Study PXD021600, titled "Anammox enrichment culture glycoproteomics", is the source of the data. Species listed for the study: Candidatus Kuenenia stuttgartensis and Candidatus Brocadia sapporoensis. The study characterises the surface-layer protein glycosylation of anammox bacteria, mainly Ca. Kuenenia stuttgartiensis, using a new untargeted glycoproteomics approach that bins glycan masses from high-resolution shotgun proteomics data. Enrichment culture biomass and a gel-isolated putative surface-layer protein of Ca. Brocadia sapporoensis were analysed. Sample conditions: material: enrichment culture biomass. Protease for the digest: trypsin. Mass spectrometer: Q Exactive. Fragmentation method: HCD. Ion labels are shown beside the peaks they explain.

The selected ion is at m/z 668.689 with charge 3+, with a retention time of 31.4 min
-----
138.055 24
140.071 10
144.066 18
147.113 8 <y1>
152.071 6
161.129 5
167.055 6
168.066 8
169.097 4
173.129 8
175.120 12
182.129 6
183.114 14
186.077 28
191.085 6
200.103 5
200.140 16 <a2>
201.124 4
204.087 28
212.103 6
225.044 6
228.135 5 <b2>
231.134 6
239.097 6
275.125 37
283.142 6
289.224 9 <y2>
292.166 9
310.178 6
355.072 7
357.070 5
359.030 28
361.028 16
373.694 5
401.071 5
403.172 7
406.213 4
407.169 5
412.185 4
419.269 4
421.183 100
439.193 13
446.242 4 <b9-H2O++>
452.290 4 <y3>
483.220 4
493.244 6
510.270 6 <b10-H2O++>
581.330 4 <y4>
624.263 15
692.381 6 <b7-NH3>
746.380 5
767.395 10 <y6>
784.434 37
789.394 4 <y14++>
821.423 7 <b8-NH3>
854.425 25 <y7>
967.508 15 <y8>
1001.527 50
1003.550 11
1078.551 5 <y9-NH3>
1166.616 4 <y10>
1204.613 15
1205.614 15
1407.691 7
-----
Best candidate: QVAKPNAEAQLSGEEYK(me)K - 80%; QVAKPNAEAQLSGEEYKK(me) - 10%
Localization is not certain.
From protein: Strongly similar to cd1 nitrite reductase NirS (nirS, Q1Q4F5)